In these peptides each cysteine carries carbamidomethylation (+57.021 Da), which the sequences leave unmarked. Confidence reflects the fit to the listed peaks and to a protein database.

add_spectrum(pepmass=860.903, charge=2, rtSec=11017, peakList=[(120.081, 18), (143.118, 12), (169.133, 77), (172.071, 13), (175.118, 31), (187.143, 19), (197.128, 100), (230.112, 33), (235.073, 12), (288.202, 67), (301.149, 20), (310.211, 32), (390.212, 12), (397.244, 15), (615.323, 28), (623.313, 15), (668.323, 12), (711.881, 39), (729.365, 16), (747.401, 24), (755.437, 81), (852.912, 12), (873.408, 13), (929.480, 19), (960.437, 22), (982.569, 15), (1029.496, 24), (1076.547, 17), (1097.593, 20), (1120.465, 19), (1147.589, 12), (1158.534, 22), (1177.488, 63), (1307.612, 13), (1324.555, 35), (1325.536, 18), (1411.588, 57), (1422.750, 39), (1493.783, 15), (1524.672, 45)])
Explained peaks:
* 175.118 = y1
* 288.202 = y2
* 623.313 = y5
* 873.408 = y7
* 960.437 = y8
* 1120.465 = y9
* 1177.488 = y10
* 1324.555 = y11
* 1411.588 = y12
* 1524.672 = y13
* 197.128 = b2
* 310.211 = b3
* 397.244 = b4
* 169.133 = a2
* 120.081 = Imm-F
Best hit: PVLSFGCSSYGYDLR (almost certain)
Theoretical neutral mass: 1719.7927 Da
Cleavages seen: 10 of 14
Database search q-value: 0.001
Stretches of unproven order: P1-V2, S9-Y10, G11-D13

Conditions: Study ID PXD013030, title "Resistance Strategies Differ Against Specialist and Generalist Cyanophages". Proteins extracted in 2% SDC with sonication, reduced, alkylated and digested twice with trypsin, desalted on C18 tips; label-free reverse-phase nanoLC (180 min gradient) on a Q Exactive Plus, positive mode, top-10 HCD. Conditions of this sample: organism: Synechococcus; treatment: cyanophage infection. The digestion used trypsin. Fragmentation mode: HCD.